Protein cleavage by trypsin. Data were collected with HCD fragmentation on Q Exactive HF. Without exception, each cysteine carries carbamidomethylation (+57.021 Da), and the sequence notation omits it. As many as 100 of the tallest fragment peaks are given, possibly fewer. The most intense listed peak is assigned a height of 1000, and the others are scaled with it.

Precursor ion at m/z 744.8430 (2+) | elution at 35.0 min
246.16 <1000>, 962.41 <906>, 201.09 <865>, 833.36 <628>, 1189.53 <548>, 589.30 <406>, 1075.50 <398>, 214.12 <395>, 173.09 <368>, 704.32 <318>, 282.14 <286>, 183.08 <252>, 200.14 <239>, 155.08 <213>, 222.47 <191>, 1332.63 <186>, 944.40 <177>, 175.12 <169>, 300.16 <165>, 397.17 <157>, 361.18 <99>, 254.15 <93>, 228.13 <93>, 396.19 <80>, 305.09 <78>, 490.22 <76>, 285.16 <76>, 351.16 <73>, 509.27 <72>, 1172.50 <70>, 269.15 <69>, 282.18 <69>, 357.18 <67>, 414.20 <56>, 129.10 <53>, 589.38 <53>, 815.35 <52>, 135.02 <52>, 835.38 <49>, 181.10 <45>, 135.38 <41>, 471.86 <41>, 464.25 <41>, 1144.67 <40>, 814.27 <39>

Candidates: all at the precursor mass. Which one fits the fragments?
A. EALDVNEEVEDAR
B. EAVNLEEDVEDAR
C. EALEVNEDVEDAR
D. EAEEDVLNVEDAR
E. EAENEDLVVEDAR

EAVNLEEDVEDAR, choice B. In terms of matched b and y ions, the counts are 6 for A, 13 for B, 8 for C, 6 for D and 6 for E.

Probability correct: 0.99
Ion assignments: a2 (173.09), y1 (175.12), b2-H2O (183.08), int. NL-CO (200.14), b2 (201.09), int. VN (214.12), int. NL (228.13), y2 (246.16), b3-H2O (282.14), int. AVN (285.16), b3 (300.16), int. NLE (357.18), y3 (361.18), b4-H2O (396.19), b4-NH3 (397.17), b4 (414.20), y4 (490.22), b5-H2O (509.27), y5 (589.30), y6 (704.32), y7-H2O (815.35), y7 (833.36), y8-H2O (944.40), y8 (962.41), y9 (1075.50), y10-NH3 (1172.50), y10 (1189.53)